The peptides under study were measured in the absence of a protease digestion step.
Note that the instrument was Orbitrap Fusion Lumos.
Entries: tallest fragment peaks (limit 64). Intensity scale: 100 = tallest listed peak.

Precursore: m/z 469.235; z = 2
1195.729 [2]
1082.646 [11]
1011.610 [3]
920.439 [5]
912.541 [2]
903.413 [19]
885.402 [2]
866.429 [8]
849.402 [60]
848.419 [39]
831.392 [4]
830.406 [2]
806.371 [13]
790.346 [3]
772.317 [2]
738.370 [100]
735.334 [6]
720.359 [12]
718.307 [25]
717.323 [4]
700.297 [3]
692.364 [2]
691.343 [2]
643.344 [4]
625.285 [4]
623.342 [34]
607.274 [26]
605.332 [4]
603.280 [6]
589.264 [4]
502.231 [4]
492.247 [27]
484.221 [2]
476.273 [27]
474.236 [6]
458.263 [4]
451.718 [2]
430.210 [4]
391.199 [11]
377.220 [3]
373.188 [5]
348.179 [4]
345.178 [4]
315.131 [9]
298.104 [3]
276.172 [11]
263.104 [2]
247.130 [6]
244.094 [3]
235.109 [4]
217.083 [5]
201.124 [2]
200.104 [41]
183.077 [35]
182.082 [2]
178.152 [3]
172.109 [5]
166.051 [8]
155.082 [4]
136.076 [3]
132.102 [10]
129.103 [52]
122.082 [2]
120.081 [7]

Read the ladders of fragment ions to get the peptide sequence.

Converting the precursor at m/z 469.235 (2+) to neutral mass gives 936.455 Da.

Starting from water plus a proton (19.018), the y series reads from the C-terminus:
y1 132.102: +113.084 = L/I
y2 247.130: +115.028 = D
y3 348.179: +101.049 = T
y4 476.273: +128.094 = K
y5 623.342: +147.069 = F
y6 738.370: +115.028 = D
y7 866.429: +128.059 = Q
From the last y ion to the whole peptide (MH+): 71.03 = A

b series, N-terminal residue first, counted from a proton (1.007):
b2 200.104: +199.097 = tentatively A + Q, order unknown
b3 315.131: +115.027 = D
b(n) 691.343: +376.212 = a stretch that the mass alone does not identify
b(n) 806.371: +115.028 = D
Remainder from the last b ion to MH+ minus water: 113.08 = L/I

The matching peptide is AQDFKTDL; 936.455 Da is its calculated mass. The mass differences alone cannot distinguish L from I.

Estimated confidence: secure
Peaks accounted for:
m/z 120.081: imm(F)
m/z 132.102: y(1)
m/z 172.109: a(2)
m/z 183.077: b(2)-NH3
m/z 200.104: b(2)
m/z 217.083: internal-TD
m/z 235.109: internal-DF-CO
m/z 244.094: internal-QD
m/z 247.130: y(2)
m/z 263.104: internal-DF
m/z 276.172: internal-FK
m/z 298.104: b(3)-NH3
m/z 315.131: b(3)
m/z 345.178: internal-KTD
m/z 348.179: y(3)
m/z 377.220: internal-FKT
m/z 391.199: internal-DFK
m/z 458.263: y(4)-H2O
m/z 476.273: y(4)
m/z 492.247: internal-DFKT
m/z 605.332: y(5)-H2O
m/z 623.342: y(5)
m/z 691.343: b(6)
m/z 720.359: y(6)-H2O
m/z 738.370: y(6)
m/z 806.371: b(7)
m/z 848.419: y(7)-H2O
m/z 849.402: y(7)-NH3
m/z 866.429: y(7)